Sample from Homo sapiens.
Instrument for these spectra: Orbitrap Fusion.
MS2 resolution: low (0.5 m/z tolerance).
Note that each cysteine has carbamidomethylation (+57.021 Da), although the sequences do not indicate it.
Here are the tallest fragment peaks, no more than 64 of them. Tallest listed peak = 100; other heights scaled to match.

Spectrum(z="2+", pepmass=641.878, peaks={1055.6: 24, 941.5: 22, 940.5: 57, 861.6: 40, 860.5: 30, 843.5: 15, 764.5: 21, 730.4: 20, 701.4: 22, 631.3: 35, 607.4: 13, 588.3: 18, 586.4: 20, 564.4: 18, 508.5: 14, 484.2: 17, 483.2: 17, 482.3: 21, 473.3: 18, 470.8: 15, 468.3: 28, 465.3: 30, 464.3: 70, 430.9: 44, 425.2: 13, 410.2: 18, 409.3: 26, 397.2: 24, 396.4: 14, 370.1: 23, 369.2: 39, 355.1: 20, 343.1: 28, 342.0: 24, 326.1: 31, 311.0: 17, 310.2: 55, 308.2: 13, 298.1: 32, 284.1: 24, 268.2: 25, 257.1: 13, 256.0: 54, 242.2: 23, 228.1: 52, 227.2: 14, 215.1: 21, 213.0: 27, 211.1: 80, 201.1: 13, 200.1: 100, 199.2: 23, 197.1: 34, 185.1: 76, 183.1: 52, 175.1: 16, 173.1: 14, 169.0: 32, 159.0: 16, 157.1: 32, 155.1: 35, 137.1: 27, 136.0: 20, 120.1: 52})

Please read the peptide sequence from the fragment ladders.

Precursor m/z 641.878 at 2+ works out to 1281.741 Da neutral mass.

From a start of water plus a proton (19.018), the y ions read from the C-terminal end:
y(n) 155.1: +136.1 = a gap (residues unknown)
y(n) 242.2: +87.1 = S
y(n) 355.1: +112.9 = L/I
y(n) 468.3: +113.2 = L/I
y(n) 631.3: +163.0 = Y
y(n) 730.4: +99.1 = V
y(n) 843.5: +113.1 = L/I
y(n) 940.5: +97.0 = P
y(n) 1055.6: +115.1 = D
From the last y ion to the intact peptide (MH+): 227.1 = a gap (could be A + R, or K/Q + V, or L/I + N, in either order)

b series, read from the N-terminus, beginning at a proton (1.007):
b2 228.1: +227.1 = a gap (could be A + R, or K/Q + V, or L/I + N, in either order)
b3 343.1: +115.0 = D

From these steps alone: [227.1 Da]DPLVYLLS[136.1 Da]. Each L may be isoleucine.

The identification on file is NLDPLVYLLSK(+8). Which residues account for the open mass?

227.1: NL, 227.127 by calculation
136.1: K(+8), 136.109 by calculation
The whole peptide comes to 1281.742 Da, against 1281.741 measured.

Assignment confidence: 99%
Explained peaks:
* 136.0 = Imm-Y
* 137.1 = y(1)-H2O
* 155.1 = y(1)
* 200.1 = a(2)
* 211.1 = b(2)-NH3
* 228.1 = b(2)
* 242.2 = y(2)
* 326.1 = b(3)-NH3
* 343.1 = b(3)
* 355.1 = y(3)
* 468.3 = y(4)
* 470.8 = y(8)(2+)
* 631.3 = y(5)
* 730.4 = y(6)
* 843.5 = y(7)
* 940.5 = y(8)
* 941.5 = y(8) iso1
* 1055.6 = y(9)